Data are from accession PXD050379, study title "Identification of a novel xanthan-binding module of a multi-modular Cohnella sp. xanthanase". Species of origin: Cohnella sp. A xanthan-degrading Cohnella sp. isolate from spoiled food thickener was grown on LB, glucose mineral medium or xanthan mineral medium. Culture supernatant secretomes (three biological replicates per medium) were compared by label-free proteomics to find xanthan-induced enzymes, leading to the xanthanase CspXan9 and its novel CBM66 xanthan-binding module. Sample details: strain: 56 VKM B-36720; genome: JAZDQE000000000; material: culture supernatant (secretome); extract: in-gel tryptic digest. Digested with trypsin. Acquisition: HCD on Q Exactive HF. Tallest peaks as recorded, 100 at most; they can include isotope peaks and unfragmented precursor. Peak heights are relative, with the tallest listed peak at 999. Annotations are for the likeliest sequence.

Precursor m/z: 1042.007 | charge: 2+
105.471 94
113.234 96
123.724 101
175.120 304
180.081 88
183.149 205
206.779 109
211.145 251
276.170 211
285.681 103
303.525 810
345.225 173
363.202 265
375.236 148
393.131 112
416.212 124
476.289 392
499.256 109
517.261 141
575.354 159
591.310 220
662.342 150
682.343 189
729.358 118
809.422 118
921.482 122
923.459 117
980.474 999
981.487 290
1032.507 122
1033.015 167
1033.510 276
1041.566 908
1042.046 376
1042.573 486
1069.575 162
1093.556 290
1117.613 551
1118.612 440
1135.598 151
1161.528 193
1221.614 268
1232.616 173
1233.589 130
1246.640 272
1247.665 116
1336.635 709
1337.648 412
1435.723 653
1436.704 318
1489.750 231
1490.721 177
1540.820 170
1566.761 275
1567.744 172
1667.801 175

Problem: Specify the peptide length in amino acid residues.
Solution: It has 19 residues.

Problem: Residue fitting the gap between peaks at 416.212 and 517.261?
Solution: The gap amounts to 101.049; the matching residue is threonine (T) at residue mass 101.048.

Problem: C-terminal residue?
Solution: Arginine (R)

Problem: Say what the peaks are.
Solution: y1 175.120; y2 276.170; y3 375.236; b4 416.212; b5-H2O 499.256; b5 517.261; y5 591.310; y6 662.342; b7-H2O 729.358; y7 809.422; y8 923.459; y9 980.474; prec-NH3++ 1033.510; y10 1093.556; y11 1221.614; y12 1336.635; y12 M+1 1337.648; y13 1435.723; y14 1566.761; y15 1667.801

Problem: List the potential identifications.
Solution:
- STINTMVDQLGNFASEVTR (strong)

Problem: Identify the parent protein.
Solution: histidine kinase (KB449_13780, A0ABT6TGS6, Cohnella hashimotonis), residues 422 to 440.